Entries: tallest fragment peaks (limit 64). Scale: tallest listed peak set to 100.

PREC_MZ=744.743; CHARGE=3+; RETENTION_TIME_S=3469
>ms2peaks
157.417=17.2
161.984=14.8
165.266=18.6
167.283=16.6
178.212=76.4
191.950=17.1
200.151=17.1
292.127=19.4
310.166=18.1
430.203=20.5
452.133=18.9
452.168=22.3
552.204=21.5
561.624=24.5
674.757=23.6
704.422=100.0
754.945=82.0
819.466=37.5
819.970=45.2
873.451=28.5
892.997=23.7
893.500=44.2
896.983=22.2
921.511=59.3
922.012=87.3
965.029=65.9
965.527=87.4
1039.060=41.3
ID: GVFSGFETPTLVGTPGLALGRR
Confidence: 0.90
Formula: C101H162N28O29 | Matched intensity: 63% | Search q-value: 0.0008 | Order taken from the database: G1-F3, P9-R22
Ions assigned: 704.422 [y14++], 754.945 [y15++], 819.466 [y16++], 892.997 [y17++], 921.511 [y18++], 965.029 [y19++], 430.203 [b5-H2O], 292.127 [internal FSG], 819.970 [y16++ 13C], 893.500 [y17++ 13C], 922.012 [y18++ 13C], 965.527 [y19++ 13C]

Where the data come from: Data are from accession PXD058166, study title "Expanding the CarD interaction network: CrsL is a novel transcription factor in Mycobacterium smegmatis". Sample source (organism): Mycolicibacterium smegmatis. Sample conditions: material: cells; genotype: CarD-FLAG; treatment: anhydrotetracycline induction; dose: 1 ng/mL anhydrotetracycline; time: stationary phase (24 h); medium: Middlebrook 7H9 with 0.2% glycerol and 0.05% Tween 80; extract: anti-FLAG immunoprecipitation eluate. Proteolysis was carried out with trypsin. Fragment spectra were generated by HCD and measured on Orbitrap Fusion Lumos.